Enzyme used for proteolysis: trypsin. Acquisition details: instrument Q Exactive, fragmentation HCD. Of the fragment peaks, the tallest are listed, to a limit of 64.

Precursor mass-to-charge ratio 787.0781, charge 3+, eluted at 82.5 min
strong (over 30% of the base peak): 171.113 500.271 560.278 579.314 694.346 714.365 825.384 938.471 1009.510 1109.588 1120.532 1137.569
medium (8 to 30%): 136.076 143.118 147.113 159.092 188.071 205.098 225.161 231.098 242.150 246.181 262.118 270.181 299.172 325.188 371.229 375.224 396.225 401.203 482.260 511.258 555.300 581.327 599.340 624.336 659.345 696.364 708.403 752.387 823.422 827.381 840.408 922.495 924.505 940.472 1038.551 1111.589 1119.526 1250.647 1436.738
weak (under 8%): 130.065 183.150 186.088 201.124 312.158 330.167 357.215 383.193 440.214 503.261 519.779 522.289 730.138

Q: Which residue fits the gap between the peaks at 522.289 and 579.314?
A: Peak-to-peak difference 57.025; matches glycine (G), residue mass 57.021.

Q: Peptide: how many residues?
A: 22 residues in total.

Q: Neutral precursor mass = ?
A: A neutral mass of 2358.212 Da follows from (m/z − 1.00728) × 3.

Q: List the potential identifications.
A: VAVTEVDPINALQALMDGFEVK
Match probability: 99%

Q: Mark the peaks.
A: 143.12 is a2, 147.11 is y1, 171.11 is b2, 186.09 is NA internal, 201.12 is VT internal, 205.10 is GF internal, 231.10 is TE internal, 242.15 is LQ internal, 246.18 is y2, 270.18 is b3, 299.17 is INA internal, 312.16 is VDP internal, 325.19 is PIN internal, 330.17 is VTE internal, 357.22 is y3-H2O, 371.23 is b4, 375.22 is y3, 396.23 is PINA internal, 401.20 is AVTE internal, 440.21 is DPIN internal, 482.26 is b5-H2O, 500.27 is b5, 522.29 is y4, 560.28 is y10-H2O(2+), 579.31 is y5, 581.33 is b6-H2O, 599.34 is b6, 694.35 is y6, 696.36 is b7-H2O, 714.37 is b7, 823.42 is y15(2+), 825.38 is y7, 924.51 is b9, 938.47 is y8, 1009.51 is y9, 1038.55 is b10, 1109.59 is b11, 1120.53 is y10-NH3, 1137.57 is y10, 1250.65 is y11

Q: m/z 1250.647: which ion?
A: The peak at m/z 1250.647 comes from y11, that is, the last 11 residues (LQALMDGFEVK), charge 1+.

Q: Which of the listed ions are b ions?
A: b2, b3, b4, b5, b6, b7, b9, b10 and b11.